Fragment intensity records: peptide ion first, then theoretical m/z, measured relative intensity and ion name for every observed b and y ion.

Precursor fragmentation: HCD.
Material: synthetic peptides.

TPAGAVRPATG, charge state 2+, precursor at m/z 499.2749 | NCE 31
177.0870	3 [y2]
199.1077	25 [b2]
270.1448	12 [b3]
327.1663	4 [b4]
345.1768	4 [y4]
398.2034	3 [b5]
400.2247	1 [y9^2]
411.2350	3 [b9^2]
448.7511	75 [y10^2]
461.7589	2 [b10^2]
501.2780	9 [y5]
600.3464	19 [y6]
653.3729	4 [b7]
671.3835	13 [y7]
728.4050	89 [y8]
799.4421	100 [y9]
821.4628	1 [b9]
896.4948	10 [y10]

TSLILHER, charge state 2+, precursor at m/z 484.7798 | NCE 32
175.1190	39 [y1]
189.0870	24 [b2]
277.6559	8 [y4^2]
302.1711	18 [b3]
304.1616	19 [y2]
334.1979	14 [y5^2]
390.7400	19 [y6^2]
415.2551	6 [b4]
434.2560	14 [y7^2]
441.2205	44 [y3]
528.3392	6 [b5]
554.3045	100 [y4]
665.3981	9 [b6]
667.3886	74 [y5]
780.4727	38 [y6]
794.4407	12 [b7]
867.5047	48 [y7]

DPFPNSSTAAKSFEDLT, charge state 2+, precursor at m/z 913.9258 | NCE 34
120.0655	5 [y1]
213.0870	100 [b2]
233.1496	8 [y2]
360.1554	39 [b3]
457.2082	6 [b4]
477.2191	3 [y4]
571.2511	3 [b5]
624.2875	1 [y5]
658.2831	3 [b6]
734.3517	5 [y14^2]
740.3412	3 [b14^2]
745.3151	2 [b7]
839.4146	12 [y7]
910.4517	7 [y8]
917.4000	3 [b9]
981.4888	5 [y9]
988.4371	4 [b10]
1082.5364	3 [y10]
1169.5685	3 [y11]
1256.6005	4 [y12]
1370.6434	5 [y13]
1467.6962	16 [y14]
1614.7646	1 [y15]

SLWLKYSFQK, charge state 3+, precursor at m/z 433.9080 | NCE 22
147.1128	2 [y1]
201.1234	13 [b2]
387.2027	1 [b3]
400.7187	3 [y6^2]
422.2398	1 [y3]
457.2607	9 [y7^2]
509.2718	2 [y4]
550.3004	100 [y8^2]
606.8424	4 [y9^2]
672.3351	5 [y5]
800.4301	6 [y6]
913.5142	1 [y7]

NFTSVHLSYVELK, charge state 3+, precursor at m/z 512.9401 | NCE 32
147.1128	67 [y1]
260.1969	90 [y2]
262.1186	16 [b2]
389.2395	21 [y3]
488.3079	20 [y4]
494.7767	100 [y8^2]
544.3110	13 [y9^2]
587.8270	43 [y10^2]
638.3508	66 [y11^2]
651.3712	23 [y5]
711.8850	16 [y12^2]
738.4033	89 [y6]
851.4873	58 [y7]
988.5462	28 [y8]

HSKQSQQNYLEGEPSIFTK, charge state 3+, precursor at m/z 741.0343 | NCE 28
147.1128	11 [y1]
225.0982	13 [b2]
248.1605	13 [y2]
298.1761	4 [y5^2]
346.7025	7 [y6^2]
395.2289	28 [y3]
412.7041	9 [b7^2]
469.7256	24 [b8^2]
481.2518	4 [b4]
508.3130	4 [y4]
551.2573	37 [b9^2]
568.2838	7 [b5]
595.3450	4 [y5]
607.7993	20 [b10^2]
672.3206	22 [b11^2]
692.3978	85 [y6]
696.3423	9 [b6]
700.8313	7 [b12^2]
765.3526	20 [b13^2]
821.4404	7 [y7]
824.4009	15 [b7]
857.3950	7 [b15^2]
878.4618	80 [y8]
913.9370	2 [b16^2]
938.4438	11 [b8]
987.4713	7 [b17^2]
1007.5044	100 [y9]
1042.5184	7 [y18^2]
1101.5072	9 [b9]
1120.5885	59 [y10]
1214.5913	4 [b10]
1283.6519	15 [y11]
1397.6947	11 [y12]
1529.6979	2 [b13]

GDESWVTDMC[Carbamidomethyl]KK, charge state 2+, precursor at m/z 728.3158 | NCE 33
147.1128	11 [y1]
173.0557	29 [b2]
275.2078	16 [y2]
302.0983	16 [b3]
389.1303	16 [b4]
435.2384	27 [y3]
534.2543	5 [y8^2]
566.2789	34 [y4]
575.2096	5 [b5]
577.7703	14 [y9^2]
681.3058	23 [y5]
782.3535	100 [y6]
881.4219	91 [y7]
1067.5012	36 [y8]
1154.5333	17 [y9]

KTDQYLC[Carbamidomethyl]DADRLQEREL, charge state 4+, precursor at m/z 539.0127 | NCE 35
132.1019	9 [y1]
230.1499	3 [b2]
345.1768	3 [b3]
417.2456	4 [y3]
456.2067	8 [b11^3]
468.8894	3 [y11^3]
472.2696	17 [y7^2]
473.2354	15 [b4]
529.7831	9 [y8^2]
546.2882	3 [y4]
565.3016	40 [y9^2]
622.8151	58 [y10^2]
636.2988	33 [b5]
674.3468	4 [y5]
702.8304	100 [y11^2]
749.3828	8 [b6]
759.3725	13 [y12^2]
787.4308	3 [y6]

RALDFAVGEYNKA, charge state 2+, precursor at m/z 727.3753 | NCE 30
218.1499	42 [y2]
332.1928	22 [y3]
337.6847	2 [b6^2]
341.2296	6 [b3]
415.7296	4 [b8^2]
456.2565	59 [b4]
480.2509	5 [b9^2]
495.2562	14 [y4]
603.3250	14 [b5]
624.2988	4 [y5]
674.3621	59 [b6]
681.3203	18 [y6]
682.8515	3 [b12^2]
773.4304	67 [b7]
780.3887	5 [y7]
830.4519	27 [b8]
851.4258	4 [y8]
959.4945	100 [b9]
998.4942	11 [y9]
1122.5579	46 [b10]
1236.6007	62 [b11]